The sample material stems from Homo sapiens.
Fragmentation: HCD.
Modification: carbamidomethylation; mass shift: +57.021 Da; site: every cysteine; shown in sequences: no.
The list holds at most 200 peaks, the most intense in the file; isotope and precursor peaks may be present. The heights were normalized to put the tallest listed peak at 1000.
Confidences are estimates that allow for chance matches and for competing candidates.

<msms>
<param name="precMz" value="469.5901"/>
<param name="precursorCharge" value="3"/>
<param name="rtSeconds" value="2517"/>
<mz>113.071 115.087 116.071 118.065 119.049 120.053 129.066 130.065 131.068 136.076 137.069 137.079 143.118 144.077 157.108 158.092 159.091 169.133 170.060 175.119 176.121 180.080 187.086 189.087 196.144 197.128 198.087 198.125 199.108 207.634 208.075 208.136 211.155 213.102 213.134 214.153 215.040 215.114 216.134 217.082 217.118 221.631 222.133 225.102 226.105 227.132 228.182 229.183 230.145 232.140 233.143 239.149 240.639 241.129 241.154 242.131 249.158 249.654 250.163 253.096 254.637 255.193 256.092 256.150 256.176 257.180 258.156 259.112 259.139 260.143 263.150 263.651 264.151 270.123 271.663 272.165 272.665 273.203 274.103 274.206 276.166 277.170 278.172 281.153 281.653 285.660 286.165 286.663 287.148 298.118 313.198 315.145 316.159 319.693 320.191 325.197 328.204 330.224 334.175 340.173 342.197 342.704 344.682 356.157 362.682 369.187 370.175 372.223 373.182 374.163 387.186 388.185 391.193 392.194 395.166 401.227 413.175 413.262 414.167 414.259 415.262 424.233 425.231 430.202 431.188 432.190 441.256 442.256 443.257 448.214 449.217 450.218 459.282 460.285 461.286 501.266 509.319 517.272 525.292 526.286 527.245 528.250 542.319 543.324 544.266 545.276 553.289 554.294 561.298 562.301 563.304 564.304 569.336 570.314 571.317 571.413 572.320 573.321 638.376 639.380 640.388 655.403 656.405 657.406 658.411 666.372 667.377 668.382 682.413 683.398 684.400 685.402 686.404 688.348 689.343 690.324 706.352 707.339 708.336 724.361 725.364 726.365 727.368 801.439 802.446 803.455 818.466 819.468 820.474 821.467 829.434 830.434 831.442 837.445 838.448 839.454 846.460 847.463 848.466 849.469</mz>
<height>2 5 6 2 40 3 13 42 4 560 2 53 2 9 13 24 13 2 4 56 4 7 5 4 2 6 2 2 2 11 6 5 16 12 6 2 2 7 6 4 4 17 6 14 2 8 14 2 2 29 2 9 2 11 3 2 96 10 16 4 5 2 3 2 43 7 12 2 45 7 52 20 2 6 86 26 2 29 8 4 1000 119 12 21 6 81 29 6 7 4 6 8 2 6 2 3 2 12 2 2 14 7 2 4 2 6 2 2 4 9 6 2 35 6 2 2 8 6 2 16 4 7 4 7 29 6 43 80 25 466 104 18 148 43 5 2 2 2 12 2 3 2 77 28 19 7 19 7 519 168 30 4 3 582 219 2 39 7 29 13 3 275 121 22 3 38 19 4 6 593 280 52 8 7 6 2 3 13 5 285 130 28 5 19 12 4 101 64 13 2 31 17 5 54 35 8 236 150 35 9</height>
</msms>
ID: RVWQLYIGDTR
Certainty: firm
Modified residues: none
Molecular formula: C64H99N19O17
Precursor mass error: +1.3 ppm
Backbone bonds with an ion: 9 of 10
Source protein: Glycine N-methyltransferase (GNMT, Q14749)
Organism: Homo sapiens
Measured neutral mass: 1405.748 Da
Fragment annotation: Y immonium = 136.08 | Y immonium M+1 = 137.08 | y1-H2O = 157.11 | y1-NH3 = 158.09 | W immonium = 159.09 | y1 = 175.12 | y1 M+1 = 176.12 | internal-DT-CO = 189.09 | internal-DT = 217.08 | b3++ = 221.63 | b3++ M+1 = 222.13 | a2 = 228.18 | a2 M+1 = 229.18 | b2-NH3 = 239.15 | internal-GDT-H2O = 256.09 | b2 = 256.18 | b2 M+1 = 257.18 | y2-H2O = 258.16 | y2-NH3 = 259.14 | y2-NH3 M+1 = 260.14 | internal-GDT = 274.10 | y2 = 276.17 | y2 M+1 = 277.17 | y2 M+2 = 278.17 | y5++ = 281.15 | y5++ M+1 = 281.65 | b4++ = 285.66 | b4++ M+1 = 286.17 | internal-WQ-CO = 287.15 | internal-WQ = 315.15 | internal-YIG = 334.18 | y6++ = 362.68 | y3-H2O = 373.18 | y3-NH3 = 374.16 | internal-IGDT = 387.19 | y3 = 391.19 | y3 M+1 = 392.19 | a3 = 414.26 | a3 M+1 = 415.26 | b3-NH3 = 425.23 | y4-H2O = 430.20 | y4-NH3 = 431.19 | y4-NH3 M+1 = 432.19 | b3 = 442.26 | b3 M+1 = 443.26 | y4 = 448.21 | y4 M+1 = 449.22 | y4 M+2 = 450.22 | a4 = 542.32 | a4 M+1 = 543.32 | y5-NH3 = 544.27 | b4-NH3 = 553.29 | b4-NH3 M+1 = 554.29 | y5 = 561.30 | y5 M+1 = 562.30 | y5 M+2 = 563.30 | y5 M+3 = 564.30 | b4 = 570.31 | b4 M+1 = 571.32 | b4 M+2 = 572.32 | b4 M+3 = 573.32 | a5 = 655.40 | a5 M+1 = 656.41 | a5 M+2 = 657.41 | a5 M+3 = 658.41 | b5-NH3 = 666.37 | b5-NH3 M+1 = 667.38 | b5-NH3 M+2 = 668.38 | b5 = 683.40 | b5 M+1 = 684.40 | b5 M+2 = 685.40 | b5 M+3 = 686.40 | y6-H2O = 706.35 | y6-NH3 = 707.34 | y6-NH3 M+1 = 708.34 | y6 = 724.36 | y6 M+1 = 725.36 | y6 M+2 = 726.37 | y6 M+3 = 727.37 | a6 = 818.47 | a6 M+1 = 819.47 | a6 M+2 = 820.47 | b6-NH3 = 829.43 | b6-NH3 M+1 = 830.43 | b6-NH3 M+2 = 831.44 | y7 = 837.45 | y7 M+1 = 838.45 | y7 M+2 = 839.45 | b6 = 846.46 | b6 M+1 = 847.46 | b6 M+2 = 848.47 | b6 M+3 = 849.47